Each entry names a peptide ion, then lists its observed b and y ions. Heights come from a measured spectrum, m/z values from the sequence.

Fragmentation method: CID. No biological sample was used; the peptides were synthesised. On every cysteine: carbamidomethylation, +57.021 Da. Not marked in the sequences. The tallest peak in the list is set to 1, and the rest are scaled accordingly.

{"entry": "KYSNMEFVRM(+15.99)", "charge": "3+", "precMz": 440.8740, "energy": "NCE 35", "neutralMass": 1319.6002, "mz": [146.59, 166.05, 190.10, 211.12, 247.12, 284.65, 292.17, 312.64, 322.15, 349.17, 377.17, 379.20, 414.69, 421.22, 450.70, 471.71, 493.24, 500.23, 515.23, 568.29, 578.28, 596.76, 624.28, 697.33, 753.32, 828.37, 900.39, 942.42, 999.46], "intensity": [0.001, 0.036, 0.001, 0.027, 0.009, 0.356, 0.019, 0.041, 0.176, 0.071, 0.812, 0.024, 0.052, 0.372, 0.165, 0.008, 0.201, 0.102, 0.011, 1.000, 0.147, 0.048, 0.271, 0.126, 0.211, 0.001, 0.025, 0.001, 0.001], "ion": ["b(2)^2", "y(1)", "b(3)^2", "y(3)^2", "b(4)^2", "y(4)^2", "b(2)", "b(5)^2", "y(2)", "y(5)^2", "b(6)^2", "b(3)", "y(6)^2", "y(3)", "b(7)^2", "y(7)^2", "b(4)", "b(8)^2", "y(8)^2", "y(4)", "b(9)^2", "y(9)^2", "b(5)", "y(5)", "b(6)", "y(6)", "b(7)", "y(7)", "b(8)"]}

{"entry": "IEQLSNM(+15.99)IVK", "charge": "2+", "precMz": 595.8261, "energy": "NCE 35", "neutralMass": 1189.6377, "mz": [243.13, 246.18, 354.19, 359.27, 371.19, 474.76, 484.28, 506.30, 539.28, 571.31, 620.34, 685.35, 707.38, 820.46, 832.39, 945.47, 948.52, 1044.54, 1077.56], "intensity": [0.239, 0.100, 0.034, 0.088, 0.437, 0.797, 0.288, 0.082, 0.150, 0.128, 0.276, 0.056, 1.000, 0.631, 0.074, 0.138, 0.648, 0.496, 0.026], "ion": ["b(2)", "y(2)", "y(6)^2", "y(3)", "b(3)", "y(8)^2", "b(4)", "y(4)", "y(9)^2", "b(5)", "y(5)", "b(6)", "y(6)", "y(7)", "b(7)", "b(8)", "y(8)", "b(9)", "y(9)"]}

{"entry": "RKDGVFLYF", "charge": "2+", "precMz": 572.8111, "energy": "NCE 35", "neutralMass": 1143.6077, "mz": [166.09, 229.13, 285.20, 329.15, 352.20, 400.23, 408.74, 442.23, 457.25, 490.27, 494.76, 556.32, 589.30, 688.37, 703.39, 745.39, 816.47, 860.42, 979.54, 988.51], "intensity": [0.034, 0.007, 0.082, 0.422, 0.015, 0.330, 0.117, 0.034, 0.018, 1.000, 0.012, 0.151, 0.029, 0.010, 0.177, 0.043, 0.678, 0.025, 0.106, 0.002], "ion": ["y(1)", "b(4)^2", "b(2)", "y(2)", "b(6)^2", "b(3)", "b(7)^2", "y(3)", "b(4)", "b(8)^2", "y(8)^2", "b(5)", "y(4)", "y(5)", "b(6)", "y(6)", "b(7)", "y(7)", "b(8)", "y(8)"]}

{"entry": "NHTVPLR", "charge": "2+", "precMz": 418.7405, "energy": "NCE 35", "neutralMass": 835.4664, "mz": [175.12, 252.11, 275.14, 288.20, 293.19, 353.16, 361.72, 385.26, 452.23, 484.32, 549.28, 585.37, 662.36, 722.43], "intensity": [0.051, 0.623, 0.012, 0.013, 0.003, 0.217, 0.328, 0.237, 0.050, 0.288, 0.002, 1.000, 0.024, 0.030], "ion": ["y(1)", "b(2)", "b(5)^2", "y(2)", "y(5)^2", "b(3)", "y(6)^2", "y(3)", "b(4)", "y(4)", "b(5)", "y(5)", "b(6)", "y(6)"]}

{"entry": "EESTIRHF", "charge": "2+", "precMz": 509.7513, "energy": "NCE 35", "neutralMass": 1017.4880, "mz": [166.09, 259.09, 286.67, 303.15, 337.19, 346.12, 380.71, 427.21, 445.23, 447.17, 459.25, 560.26, 572.33, 673.38, 716.36, 760.41, 853.42, 889.45], "intensity": [0.093, 0.109, 0.011, 0.138, 0.045, 0.016, 0.540, 1.000, 0.347, 0.040, 0.396, 0.010, 0.202, 0.170, 0.146, 0.664, 0.122, 0.114], "ion": ["y(1)", "b(2)", "y(4)^2", "y(2)", "y(5)^2", "b(3)", "y(6)^2", "b(7)^2", "y(7)^2", "b(4)", "y(3)", "b(5)", "y(4)", "y(5)", "b(6)", "y(6)", "b(7)", "y(7)"]}

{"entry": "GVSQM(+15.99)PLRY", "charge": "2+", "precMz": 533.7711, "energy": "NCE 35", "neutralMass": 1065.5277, "mz": [157.10, 182.08, 244.13, 274.66, 338.18, 348.18, 372.19, 412.21, 443.23, 451.27, 455.73, 505.26, 519.22, 548.32, 616.28, 695.35, 729.36, 823.41, 885.46, 910.45], "intensity": [0.020, 0.045, 0.018, 0.005, 0.318, 0.008, 0.038, 0.127, 0.746, 0.018, 1.000, 0.012, 0.315, 0.709, 0.007, 0.284, 0.207, 0.049, 0.091, 0.158], "ion": ["b(2)", "y(1)", "b(3)", "y(4)^2", "y(2)", "y(5)^2", "b(4)", "y(6)^2", "b(8)^2", "y(3)", "y(7)^2", "y(8)^2", "b(5)", "y(4)", "b(6)", "y(5)", "b(7)", "y(6)", "b(8)", "y(7)"]}

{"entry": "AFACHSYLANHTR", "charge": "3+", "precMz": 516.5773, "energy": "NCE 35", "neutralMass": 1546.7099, "mz": [175.12, 207.12, 219.11, 264.14, 276.17, 290.15, 294.12, 299.66, 337.64, 356.20, 413.23, 419.17, 450.18, 475.71, 481.25, 511.23, 527.27, 549.78, 568.25, 587.24, 598.31, 629.79, 636.78, 665.31, 674.27, 687.31, 711.39, 738.84, 837.33, 874.45, 950.42, 961.48, 1021.46, 1098.54, 1135.50], "intensity": [0.015, 0.020, 0.112, 0.031, 0.043, 0.040, 0.001, 0.038, 0.004, 0.042, 0.063, 0.013, 0.021, 0.027, 0.071, 0.126, 0.123, 0.178, 0.011, 0.021, 0.166, 0.213, 0.057, 1.000, 0.009, 0.068, 0.041, 0.095, 0.045, 0.028, 0.032, 0.019, 0.014, 0.002, 0.008], "ion": ["y(1)", "y(3)^2", "b(2)", "y(4)^2", "y(2)", "b(3)", "b(5)^2", "y(5)^2", "b(6)^2", "y(6)^2", "y(3)", "b(7)^2", "b(4)", "b(8)^2", "y(8)^2", "b(9)^2", "y(4)", "y(9)^2", "b(10)^2", "b(5)", "y(5)", "y(10)^2", "b(11)^2", "y(11)^2", "b(6)", "b(12)^2", "y(6)", "y(12)^2", "b(7)", "y(7)", "b(8)", "y(8)", "b(9)", "y(9)", "b(10)"]}

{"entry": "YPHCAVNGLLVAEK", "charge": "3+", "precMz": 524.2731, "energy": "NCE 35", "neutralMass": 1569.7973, "mz": [147.11, 223.63, 261.12, 276.16, 279.61, 280.18, 315.13, 336.72, 347.19, 364.66, 398.18, 421.68, 422.25, 446.26, 450.20, 471.78, 506.74, 559.34, 563.28, 587.32, 612.81, 629.25, 648.33, 655.85, 672.43, 704.37, 712.85, 728.32, 729.45, 842.36, 843.49, 899.38, 942.56, 1012.47, 1013.60, 1125.55, 1295.66], "intensity": [0.001, 0.012, 0.038, 0.033, 0.001, 0.082, 0.028, 0.050, 0.221, 0.236, 0.030, 0.131, 0.225, 0.589, 0.098, 0.050, 0.495, 1.000, 0.233, 0.024, 0.139, 0.088, 0.048, 0.064, 0.123, 0.054, 0.045, 0.261, 0.373, 0.047, 0.335, 0.096, 0.006, 0.081, 0.027, 0.011, 0.001], "ion": ["y(1)", "y(4)^2", "b(2)", "y(2)", "b(4)^2", "y(5)^2", "b(5)^2", "y(6)^2", "y(3)", "b(6)^2", "b(3)", "b(7)^2", "y(8)^2", "y(4)", "b(8)^2", "y(9)^2", "b(9)^2", "y(5)", "b(10)^2", "y(11)^2", "b(11)^2", "b(5)", "b(12)^2", "y(12)^2", "y(6)", "y(13)^2", "b(13)^2", "b(6)", "y(7)", "b(7)", "y(8)", "b(8)", "y(9)", "b(9)", "y(10)", "b(10)", "b(12)"]}

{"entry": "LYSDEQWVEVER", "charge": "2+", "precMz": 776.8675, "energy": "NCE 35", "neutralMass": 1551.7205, "mz": [277.15, 304.16, 364.19, 403.23, 409.21, 473.24, 479.21, 532.27, 537.76, 595.28, 608.26, 631.34, 638.79, 720.33, 736.31, 817.42, 922.39, 945.48, 1021.46, 1074.52, 1150.51, 1189.55, 1249.57, 1276.58, 1378.62, 1439.64], "intensity": [0.119, 0.167, 0.059, 0.270, 0.005, 0.010, 0.060, 1.000, 0.014, 0.010, 0.101, 0.670, 0.158, 0.204, 0.224, 0.775, 0.224, 0.428, 0.432, 0.209, 0.180, 0.207, 0.158, 0.957, 0.087, 0.017], "ion": ["b(2)", "y(2)", "b(3)", "y(3)", "y(6)^2", "y(7)^2", "b(4)", "y(4)", "y(8)^2", "y(9)^2", "b(5)", "y(5)", "y(10)^2", "y(11)^2", "b(6)", "y(6)", "b(7)", "y(7)", "b(8)", "y(8)", "b(9)", "y(9)", "b(10)", "y(10)", "b(11)", "y(11)"]}

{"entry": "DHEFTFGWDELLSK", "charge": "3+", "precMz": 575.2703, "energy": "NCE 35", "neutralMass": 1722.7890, "mz": [174.12, 234.14, 253.09, 265.11, 295.18, 315.63, 347.23, 352.69, 382.14, 389.16, 417.67, 445.73, 460.31, 474.25, 510.71, 529.20, 547.78, 568.23, 589.36, 598.30, 630.25, 632.75, 689.29, 704.38, 736.36, 745.83, 777.32, 789.35, 804.89, 834.34, 890.46, 947.48, 1020.42, 1094.55, 1135.45, 1264.49, 1377.57], "intensity": [0.001, 0.222, 0.019, 0.003, 0.005, 0.016, 0.161, 0.055, 0.010, 0.064, 0.231, 0.380, 0.119, 0.491, 0.892, 0.071, 0.273, 0.021, 0.266, 0.027, 0.209, 0.173, 0.325, 1.000, 0.045, 0.474, 0.401, 0.180, 0.004, 0.420, 0.223, 0.227, 0.044, 0.010, 0.005, 0.009, 0.011], "ion": ["y(3)^2", "y(2)", "b(2)", "b(4)^2", "y(5)^2", "b(5)^2", "y(3)", "y(6)^2", "b(3)", "b(6)^2", "b(7)^2", "y(7)^2", "y(4)", "y(8)^2", "b(8)^2", "b(4)", "y(9)^2", "b(9)^2", "y(5)", "y(10)^2", "b(5)", "b(10)^2", "b(11)^2", "y(6)", "y(12)^2", "b(12)^2", "b(6)", "b(13)^2", "y(13)^2", "b(7)", "y(7)", "y(8)", "b(8)", "y(9)", "b(9)", "b(10)", "b(11)"]}

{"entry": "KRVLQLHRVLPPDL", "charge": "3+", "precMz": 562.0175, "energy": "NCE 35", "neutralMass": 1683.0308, "mz": [247.13, 249.18, 285.20, 313.21, 344.18, 369.75, 384.27, 405.25, 438.28, 441.23, 473.78, 497.36, 516.33, 530.32, 554.32, 565.87, 594.35, 622.41, 625.41, 653.39, 670.94, 700.42, 719.46, 738.50, 776.98, 778.48, 809.49, 875.56, 946.55, 1031.66, 1059.63, 1130.73, 1243.81], "intensity": [0.007, 0.002, 0.002, 0.006, 0.060, 0.007, 0.004, 0.005, 0.039, 0.563, 0.013, 0.039, 0.073, 0.022, 0.019, 0.024, 0.003, 1.000, 0.012, 0.006, 0.161, 0.009, 0.016, 0.010, 0.849, 0.402, 0.015, 0.005, 0.007, 0.001, 0.002, 0.001, 0.001], "ion": ["y(2)", "b(4)^2", "b(2)", "b(5)^2", "y(3)", "b(6)^2", "b(3)", "y(7)^2", "b(7)^2", "y(4)", "y(8)^2", "b(4)", "b(8)^2", "y(9)^2", "y(5)", "b(9)^2", "y(10)^2", "b(10)^2", "b(5)", "y(6)", "b(11)^2", "y(12)^2", "b(12)^2", "b(6)", "b(13)^2", "y(13)^2", "y(7)", "b(7)", "y(8)", "b(8)", "y(9)", "b(9)", "b(10)"]}

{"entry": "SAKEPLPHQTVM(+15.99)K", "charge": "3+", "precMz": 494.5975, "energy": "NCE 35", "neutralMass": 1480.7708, "mz": [147.11, 159.08, 197.11, 257.14, 287.17, 294.15, 313.68, 362.21, 380.19, 393.22, 416.21, 428.72, 430.73, 485.26, 513.27, 533.79, 545.29, 594.82, 598.31, 622.32, 626.35, 662.36, 668.34, 697.88, 723.40, 759.38, 856.43, 860.46, 969.52, 988.52, 1066.57, 1089.57, 1188.64, 1195.61], "intensity": [0.021, 0.025, 0.002, 0.023, 0.087, 0.063, 0.014, 0.045, 0.069, 0.031, 0.529, 0.669, 0.307, 0.107, 0.048, 1.000, 0.049, 0.110, 0.115, 0.215, 0.321, 0.500, 0.195, 0.018, 0.035, 0.094, 0.204, 0.020, 0.001, 0.002, 0.017, 0.001, 0.002, 0.001], "ion": ["y(1)", "b(2)", "y(3)^2", "b(5)^2", "b(3)", "y(2)", "b(6)^2", "b(7)^2", "y(6)^2", "y(3)", "b(4)", "y(7)^2", "b(8)^2", "y(8)^2", "b(5)", "y(9)^2", "b(10)^2", "b(11)^2", "y(10)^2", "y(5)", "b(6)", "y(11)^2", "b(12)^2", "y(12)^2", "b(7)", "y(6)", "y(7)", "b(8)", "y(8)", "b(9)", "y(9)", "b(10)", "b(11)", "y(10)"]}